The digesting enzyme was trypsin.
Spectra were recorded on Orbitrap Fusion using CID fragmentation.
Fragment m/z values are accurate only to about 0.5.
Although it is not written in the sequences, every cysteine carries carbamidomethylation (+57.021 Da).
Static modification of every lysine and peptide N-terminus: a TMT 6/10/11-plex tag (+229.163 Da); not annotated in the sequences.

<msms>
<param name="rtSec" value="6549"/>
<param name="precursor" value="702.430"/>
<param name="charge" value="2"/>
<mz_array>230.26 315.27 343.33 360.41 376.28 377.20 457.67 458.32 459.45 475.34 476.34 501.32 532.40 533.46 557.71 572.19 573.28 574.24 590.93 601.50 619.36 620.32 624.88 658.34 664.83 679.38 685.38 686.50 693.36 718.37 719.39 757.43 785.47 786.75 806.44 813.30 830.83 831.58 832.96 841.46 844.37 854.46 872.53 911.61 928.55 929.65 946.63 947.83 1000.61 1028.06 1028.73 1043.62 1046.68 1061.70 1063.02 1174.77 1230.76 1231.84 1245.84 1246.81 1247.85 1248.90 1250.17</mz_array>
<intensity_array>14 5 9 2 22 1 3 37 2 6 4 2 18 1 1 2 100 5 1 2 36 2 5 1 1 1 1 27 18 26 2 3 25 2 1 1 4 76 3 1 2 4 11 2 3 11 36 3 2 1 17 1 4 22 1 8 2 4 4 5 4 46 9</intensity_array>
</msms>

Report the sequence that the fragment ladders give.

The precursor at m/z 702.430 with charge 2+ has a neutral mass of 1402.845 Da.

y series (read from the C-terminus; start 19.018, water plus a proton):
y1 376.28: +357.26 = K(+229.16)
y2 475.34: +99.06 = V
y3 532.40: +57.06 = G
y4 619.36: +86.96 = S
y5 718.37: +99.01 = V
y6 831.58: +113.21 = L/I
y7 946.63: +115.05 = D
y8 1061.70: +115.07 = D
MH+ exceeds the last y ion by 342.15, corresponding to L/I with the terminal +229.16

b series, N-terminal end first, starting from the mass of a proton (1.007):
b1 343.33: +342.32 = L/I with the terminal +229.16
b2 458.32: +114.99 = D
b3 573.28: +114.96 = D
b4 686.50: +113.22 = L/I
b5 785.47: +98.97 = V
b6 872.53: +87.06 = S
b7 929.65: +57.12 = G
b8 1028.73: +99.08 = V
Last b ion to MH+ minus water: 357.11 = K(+229.16)

Match = IDDIVSGVK, mass (calc.) = 1402.844 Da. Caveat: nothing in these steps tells L from I.

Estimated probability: 99%
Identified fragments: [(315.27, "a1"), (343.33, "b1"), (376.28, "y1"), (377.20, "y1 13C"), (458.32, "b2"), (459.45, "b2 13C"), (475.34, "y2"), (532.40, "y3"), (533.46, "y3 13C"), (573.28, "b3"), (574.24, "b3 13C"), (619.36, "y4"), (620.32, "y4 13C"), (686.50, "b4"), (693.36, "parent-H2O++"), (718.37, "y5"), (719.39, "y5 13C"), (757.43, "a5"), (785.47, "b5"), (831.58, "y6"), (854.46, "b6-H2O"), (872.53, "b6"), (911.61, "b7-H2O"), (928.55, "y7-H2O"), (929.65, "b7"), (946.63, "y7"), (947.83, "y7 13C"), (1028.73, "b8"), (1061.70, "y8")]